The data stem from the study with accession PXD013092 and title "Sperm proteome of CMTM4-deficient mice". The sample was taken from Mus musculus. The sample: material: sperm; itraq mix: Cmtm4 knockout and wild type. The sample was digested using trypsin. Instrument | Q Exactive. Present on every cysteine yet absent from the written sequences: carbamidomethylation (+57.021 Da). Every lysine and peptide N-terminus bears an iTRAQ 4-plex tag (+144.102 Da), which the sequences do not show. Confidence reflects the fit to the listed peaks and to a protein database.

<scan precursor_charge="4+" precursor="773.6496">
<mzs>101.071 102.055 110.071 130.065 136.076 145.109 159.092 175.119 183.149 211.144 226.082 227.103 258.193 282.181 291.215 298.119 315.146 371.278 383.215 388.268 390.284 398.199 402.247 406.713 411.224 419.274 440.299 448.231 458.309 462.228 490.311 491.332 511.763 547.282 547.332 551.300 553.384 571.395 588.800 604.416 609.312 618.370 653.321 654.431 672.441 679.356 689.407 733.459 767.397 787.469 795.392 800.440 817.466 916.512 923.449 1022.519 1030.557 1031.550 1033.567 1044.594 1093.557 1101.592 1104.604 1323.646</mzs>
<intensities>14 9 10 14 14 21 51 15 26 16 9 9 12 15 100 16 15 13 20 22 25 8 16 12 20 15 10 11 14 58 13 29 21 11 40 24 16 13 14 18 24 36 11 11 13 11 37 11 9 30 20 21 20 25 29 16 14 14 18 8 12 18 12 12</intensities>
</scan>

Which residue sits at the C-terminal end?
Lysine, symbol K.

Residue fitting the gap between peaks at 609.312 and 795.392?
Measured gap 186.080 versus residue mass 186.079: a match to tryptophan (W).

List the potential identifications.
1. THPEWQVATEPIAEWQNIQAAGAQK [0.99]

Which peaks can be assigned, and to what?
m/z 101.071: imm. Q
m/z 102.055: imm. E
m/z 110.071: imm. H
m/z 145.109: intact tag
m/z 159.092: imm. W
m/z 183.149: int(PI-CO)
m/z 211.144: int(PI)
m/z 227.103: int(PE)
m/z 282.181: int(PIA)
m/z 291.215: y1
m/z 315.146: int(WQ)
m/z 383.215: b2
m/z 398.199: b5^2+
m/z 402.247: y2-NH3
m/z 411.224: int(EPIA)
m/z 419.274: y2
m/z 462.228: b6^2+
m/z 490.311: y3
m/z 511.763: b7^2+
m/z 547.282: b8^2+
m/z 547.332: y4
m/z 588.800: b9-H2O^2+
m/z 609.312: b4
m/z 618.370: y5
m/z 653.321: b10-H2O^2+
m/z 689.407: y6
m/z 767.397: b12^2+
m/z 795.392: b5
m/z 800.440: y7-NH3
m/z 817.466: y7
m/z 923.449: b6
m/z 1022.519: b7
m/z 1044.594: y9
m/z 1093.557: b8
m/z 1323.646: b10

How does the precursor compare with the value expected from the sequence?
From the calculated m/z, 773.6514, an error of -2.4 ppm follows.

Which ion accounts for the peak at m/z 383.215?
The ion b2 gives the peak at m/z 383.215; it corresponds to the first 2 residues (TH), charge 1+.